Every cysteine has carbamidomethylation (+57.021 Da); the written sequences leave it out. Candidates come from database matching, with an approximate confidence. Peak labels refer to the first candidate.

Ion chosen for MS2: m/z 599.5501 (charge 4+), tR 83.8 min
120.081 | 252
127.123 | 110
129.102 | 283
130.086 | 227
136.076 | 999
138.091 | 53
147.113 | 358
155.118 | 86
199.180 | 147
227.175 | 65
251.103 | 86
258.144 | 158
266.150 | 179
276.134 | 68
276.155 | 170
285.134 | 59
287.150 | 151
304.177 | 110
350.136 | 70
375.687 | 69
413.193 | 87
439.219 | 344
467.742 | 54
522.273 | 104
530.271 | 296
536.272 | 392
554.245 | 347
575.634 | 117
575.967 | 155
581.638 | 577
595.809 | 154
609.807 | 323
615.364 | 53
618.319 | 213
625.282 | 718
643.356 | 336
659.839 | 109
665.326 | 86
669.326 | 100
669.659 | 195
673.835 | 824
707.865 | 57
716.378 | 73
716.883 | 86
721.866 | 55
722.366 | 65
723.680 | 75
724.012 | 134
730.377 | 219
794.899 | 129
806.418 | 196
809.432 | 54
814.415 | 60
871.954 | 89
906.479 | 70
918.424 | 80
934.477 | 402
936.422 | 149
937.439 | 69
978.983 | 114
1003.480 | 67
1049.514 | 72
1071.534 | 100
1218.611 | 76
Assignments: 147.113 is y1; 276.155 is y2; 439.219 is y3; 554.245 is y4; 625.282 is y5; 936.422 is y8; 1049.514 is y9; 304.177 is b2; 530.271 is b4; 643.356 is b5; 806.418 is b6; 934.477 is b7; 467.742 is b7++; 1071.534 is b8; 536.272 is b8++; 1218.611 is b9; 609.807 is b9++; 673.835 is b10++; 730.377 is b11++; 794.899 is b12++; 978.983 is b16++; 129.102 is y1-H2O; 130.086 is y1-NH3; 258.144 is y2-H2O; 918.424 is y8-H2O; 287.150 is b2-NH3; 665.326 is b10-NH3++; 721.866 is b11-NH3++; 615.364 is a5; 906.479 is a7; 276.134 is int. FQ; 285.134 is int. HF; 350.136 is int. ADY; 413.193 is int. QHF; 120.081 is imm F; 136.076 is imm Y; 722.366 is b11-NH3++ isotope
Top candidate: FRPELYQHFQIET(-h2o)VADYEK, probability 0.85
Modifications: dehydration on T13
Monoisotopic mass: 2394.1644 Da
Mass error: +2.9 ppm
Explained intensity: 72%
Bond coverage: 15 of 18
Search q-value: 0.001
Protein: La-related protein 1-like (LOC113508673, A0A7E5X2W4)
Location: 1122-1140
Observed mass: 2394.171 Da
Residues whose order the peaks leave open: F1-R2, P3-E4, T13-V14

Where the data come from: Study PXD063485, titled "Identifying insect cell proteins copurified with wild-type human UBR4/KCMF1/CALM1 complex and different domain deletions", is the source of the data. Material from Trichoplusia ni was analysed. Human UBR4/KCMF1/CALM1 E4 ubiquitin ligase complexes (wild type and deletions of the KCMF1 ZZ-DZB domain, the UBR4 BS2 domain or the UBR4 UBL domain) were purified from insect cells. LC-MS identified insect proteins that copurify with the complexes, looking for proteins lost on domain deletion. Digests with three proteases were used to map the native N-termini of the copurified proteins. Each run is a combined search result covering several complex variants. Experimental condition: strain: High Five cells; material: purified recombinant human UBR4/KCMF1/CALM1 complex with copurified insect proteins; extract: HisTrap affinity and size-exclusion purification. Proteins were digested with trypsin. Mass spectrometer Orbitrap Exploris 480, fragmentation HCD.